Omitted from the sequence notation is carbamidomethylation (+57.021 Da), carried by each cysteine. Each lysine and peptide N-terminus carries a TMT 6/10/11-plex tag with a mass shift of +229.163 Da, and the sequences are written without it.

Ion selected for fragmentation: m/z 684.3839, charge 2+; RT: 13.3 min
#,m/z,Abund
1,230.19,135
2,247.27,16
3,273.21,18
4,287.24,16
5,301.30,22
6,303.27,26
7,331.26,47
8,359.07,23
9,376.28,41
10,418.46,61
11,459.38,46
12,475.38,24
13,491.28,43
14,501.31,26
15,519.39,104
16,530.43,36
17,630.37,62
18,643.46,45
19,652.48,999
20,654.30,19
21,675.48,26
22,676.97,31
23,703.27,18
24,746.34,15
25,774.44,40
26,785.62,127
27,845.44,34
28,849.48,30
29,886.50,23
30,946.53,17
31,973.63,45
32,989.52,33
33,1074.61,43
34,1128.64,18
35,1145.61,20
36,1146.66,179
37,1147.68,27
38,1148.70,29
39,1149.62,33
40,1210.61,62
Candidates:
1) TSTPSAAM[Oxidation]K (confidence 99%)
Modifications: oxidation on M8 | Theoretical neutral mass: 1366.7532 Da | Bonds covered: 6 of 8 | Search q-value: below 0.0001 | Protein match: StAR-related lipid transfer protein 5 (Stard5, Q9EPQ7) | Position in protein: 101-109 | Measured neutral mass: 1366.753 Da | Order not shown by the fragments: P4-A6
Fragment annotation:
m/z 376.28: y1
m/z 849.48: y6
m/z 331.26: b1
m/z 418.46: b2
m/z 519.39: b3
m/z 774.44: b6
m/z 845.44: b7
m/z 501.31: b3-H2O
m/z 303.27: a1
m/z 491.28: a3

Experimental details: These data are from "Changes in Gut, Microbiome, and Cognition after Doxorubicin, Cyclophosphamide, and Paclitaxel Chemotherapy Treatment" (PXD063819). Source organism: Mus musculus. Mice were treated with chemotherapy (doxorubicin, cyclophosphamide and paclitaxel) to relate intestinal inflammation, gut microbiome changes and cognitive changes. Proteins were quantified in one TMT multiplex combining treated and control samples, split into basic-pH super-fractions. Protein cleavage by trypsin. Recorded on Orbitrap Eclipse. Low-resolution MS/MS; allow 0.5 m/z on fragment masses.